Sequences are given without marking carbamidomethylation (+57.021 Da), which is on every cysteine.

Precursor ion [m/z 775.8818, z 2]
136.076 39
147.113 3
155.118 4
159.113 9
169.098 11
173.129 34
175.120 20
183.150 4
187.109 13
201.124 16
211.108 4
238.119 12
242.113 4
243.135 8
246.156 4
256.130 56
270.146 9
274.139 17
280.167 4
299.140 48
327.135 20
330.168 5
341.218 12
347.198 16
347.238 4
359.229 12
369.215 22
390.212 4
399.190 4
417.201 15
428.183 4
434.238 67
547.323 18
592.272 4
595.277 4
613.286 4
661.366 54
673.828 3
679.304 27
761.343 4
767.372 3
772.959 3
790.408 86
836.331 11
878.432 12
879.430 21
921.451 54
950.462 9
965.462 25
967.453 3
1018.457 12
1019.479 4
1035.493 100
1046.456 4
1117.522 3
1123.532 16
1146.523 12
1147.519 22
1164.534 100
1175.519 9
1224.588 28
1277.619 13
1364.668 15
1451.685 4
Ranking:
#1 VSSIENMENISTAR (99%)
Elemental formula: C62H107N19O25S
Precursor error: +5.4 ppm
Share of listed intensity explained: 66%
Backbone bonds with an ion: 12 of 13
From protein: RUN domain-containing protein 3A (RUNDC3A, Q59EK9)
Neutral mass: 1549.749 Da
Order not shown by the fragments: S11-T12
Matched peaks: 175.12 -> y1, 246.16 -> y2, 434.24 -> y4, 547.32 -> y5, 661.37 -> y6, 790.41 -> y7, 921.45 -> y8, 1035.49 -> y9, 1164.53 -> y10, 1277.62 -> y11, 1451.69 -> y13, 187.11 -> b2, 274.14 -> b3, 1117.52 -> b10, 1018.46 -> y9-NH3, 1146.52 -> y10-H2O, 1147.52 -> y10-NH3, 673.83 -> y12-H2O++, 169.10 -> b2-H2O, 256.13 -> b3-H2O, 369.22 -> b4-H2O, 613.29 -> b6-NH3, 159.11 -> a2, 767.37 -> parent-NH3++, 173.13 -> internal-SI-CO, 201.12 -> internal-SI, 243.14 -> internal-IE, 330.17 -> internal-SIE, 417.20 -> internal-SSIE

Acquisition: The biological source of the sample is Homo sapiens. Precursor fragmentation: HCD.